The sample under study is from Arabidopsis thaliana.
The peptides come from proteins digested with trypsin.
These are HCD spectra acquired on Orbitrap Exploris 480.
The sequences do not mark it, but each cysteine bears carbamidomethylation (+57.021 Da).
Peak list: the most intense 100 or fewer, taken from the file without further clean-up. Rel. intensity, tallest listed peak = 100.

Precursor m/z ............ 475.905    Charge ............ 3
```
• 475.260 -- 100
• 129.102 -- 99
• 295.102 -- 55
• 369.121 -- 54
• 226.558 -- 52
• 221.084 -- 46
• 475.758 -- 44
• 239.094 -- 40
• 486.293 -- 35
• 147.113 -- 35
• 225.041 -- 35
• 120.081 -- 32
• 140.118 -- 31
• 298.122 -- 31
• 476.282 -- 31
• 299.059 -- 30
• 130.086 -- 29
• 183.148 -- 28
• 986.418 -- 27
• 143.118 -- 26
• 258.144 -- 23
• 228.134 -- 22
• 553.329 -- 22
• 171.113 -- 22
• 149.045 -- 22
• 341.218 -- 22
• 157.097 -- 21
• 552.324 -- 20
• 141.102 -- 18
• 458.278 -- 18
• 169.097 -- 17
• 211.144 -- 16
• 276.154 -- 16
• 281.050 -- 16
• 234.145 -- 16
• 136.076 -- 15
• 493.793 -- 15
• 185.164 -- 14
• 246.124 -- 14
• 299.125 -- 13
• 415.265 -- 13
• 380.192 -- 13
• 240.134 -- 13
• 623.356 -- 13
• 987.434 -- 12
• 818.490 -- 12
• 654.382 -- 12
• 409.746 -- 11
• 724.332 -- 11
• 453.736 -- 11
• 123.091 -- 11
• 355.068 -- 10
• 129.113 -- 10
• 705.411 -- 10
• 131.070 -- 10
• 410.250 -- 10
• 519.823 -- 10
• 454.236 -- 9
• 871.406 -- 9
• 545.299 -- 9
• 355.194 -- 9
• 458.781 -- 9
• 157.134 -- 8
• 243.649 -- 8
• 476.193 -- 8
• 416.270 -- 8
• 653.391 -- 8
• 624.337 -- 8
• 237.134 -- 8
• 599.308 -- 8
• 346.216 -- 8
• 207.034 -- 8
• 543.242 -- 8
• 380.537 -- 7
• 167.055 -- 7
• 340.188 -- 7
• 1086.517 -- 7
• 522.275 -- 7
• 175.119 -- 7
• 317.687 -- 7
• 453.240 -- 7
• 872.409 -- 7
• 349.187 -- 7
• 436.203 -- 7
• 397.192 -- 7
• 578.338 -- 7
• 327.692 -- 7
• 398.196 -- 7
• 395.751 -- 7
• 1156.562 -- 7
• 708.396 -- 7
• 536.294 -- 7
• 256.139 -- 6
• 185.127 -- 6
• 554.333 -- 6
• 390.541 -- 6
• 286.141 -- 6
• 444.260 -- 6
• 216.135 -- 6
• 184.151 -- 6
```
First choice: IGVAVDFSDCSKK
Confidence in the match: 98%
Calculated mass: 1424.6970 Da | Share of listed intensity explained: 20% | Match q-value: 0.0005 | Source protein: (thale cress) hypothetical protein (At3g17020, A0A384KJY5) | Measured neutral mass: 1424.693 Da
Fragment ions: imm. F = 120.081, y1-H2O = 129.102, y1-NH3 = 130.086, a2 = 143.118, y1 = 147.113, b2 = 171.113, b4 = 341.218, y7++ = 436.203, y4 = 522.275, y9++ = 543.242, y6 = 724.332, y7 = 871.406, y7 13C = 872.409, y8 = 986.418